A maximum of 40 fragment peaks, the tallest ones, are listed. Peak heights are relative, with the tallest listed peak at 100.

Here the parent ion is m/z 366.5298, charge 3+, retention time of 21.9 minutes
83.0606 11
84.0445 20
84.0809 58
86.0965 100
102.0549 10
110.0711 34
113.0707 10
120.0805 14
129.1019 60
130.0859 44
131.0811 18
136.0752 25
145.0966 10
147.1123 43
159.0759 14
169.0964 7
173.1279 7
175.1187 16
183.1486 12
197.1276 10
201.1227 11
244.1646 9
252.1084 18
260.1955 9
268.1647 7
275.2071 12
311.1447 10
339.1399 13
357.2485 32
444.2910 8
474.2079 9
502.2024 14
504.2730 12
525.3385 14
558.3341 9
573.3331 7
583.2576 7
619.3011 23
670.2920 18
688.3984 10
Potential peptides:
  ASGGHYPAPLK - 99%
Calculated monoisotopic mass: 1096.5665 Da; Bonds covered: 7 of 10; Protein match: enoyl-CoA hydratase (MEDL_21747, A0A8S3RDS9); Location: 292-302; Taxon: Mytilus edulis; Order not shown by the fragments: A1-S2, G3-H5
Peak labels: {"84.0809": "imm(K-NH3)", "86.0965": "imm(L/I)", "110.0711": "imm(H)", "129.1019": "y1-H2O", "130.0859": "y1-NH3", "131.0811": "a2", "136.0752": "imm(Y)", "147.1123": "y1", "159.0759": "b2", "169.0964": "int PA", "252.1084": "int GGH", "260.1955": "y2", "339.1399": "int SGGH", "357.2485": "y3", "525.3385": "y5", "670.2920": "b7", "688.3984": "y6"}

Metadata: The analysed material came from Mytilus edulis. The sample: material: digestive gland mitochondria; extract: phosphoprotein enrichment; treatment: hypoxia-reoxygenation (10 min anoxia, 15 min reoxygenation). Protein cleavage by trypsin. Instrument | Q Exactive.